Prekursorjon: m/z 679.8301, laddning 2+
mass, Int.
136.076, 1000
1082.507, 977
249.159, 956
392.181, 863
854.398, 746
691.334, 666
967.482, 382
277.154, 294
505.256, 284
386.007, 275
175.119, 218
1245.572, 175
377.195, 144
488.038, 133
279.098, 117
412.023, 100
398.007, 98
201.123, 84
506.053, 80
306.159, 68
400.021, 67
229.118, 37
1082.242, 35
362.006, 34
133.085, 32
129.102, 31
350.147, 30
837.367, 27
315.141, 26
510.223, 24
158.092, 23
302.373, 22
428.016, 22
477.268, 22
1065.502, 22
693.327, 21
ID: LYDLYWQAMR
Estimated confidence: 99%
Other possibilities: none
Elemental formula: C64H91N15O16S; Calculated mass: 1357.6489 Da; Species: Mus musculus; Precursor neutral mass: 1357.646 Da; Order taken from the database: L4-Y5, W6-Q7
Ion assignments: 136.076 [immonium Y]; 158.092 [y1-NH3]; 175.119 [y1]; 201.123 [DL-CO internal]; 229.118 [DL internal]; 249.159 [a2]; 277.154 [b2]; 279.098 [YD internal]; 306.159 [y2]; 350.147 [YW internal]; 377.195 [y3]; 392.181 [b3]; 691.334 [y5]; 837.367 [y6-NH3]; 967.482 [y7]; 1082.507 [y8]; 1245.572 [y9]

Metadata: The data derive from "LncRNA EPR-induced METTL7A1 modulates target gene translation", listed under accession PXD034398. The material is from Mus musculus. The study examines how the lncRNA EPR induces Mettl7a1 in mouse mammary gland cells and what METTL7A1 does in the cytoplasm. Mass spectrometry identified proteins co-purifying with FLAG-tagged METTL7A1 in NMuMG cells compared with mock cells, pointing to translation initiation factors and RNA-binding proteins. The proteins were cleaved with trypsin. Analysis was carried out on Q Exactive.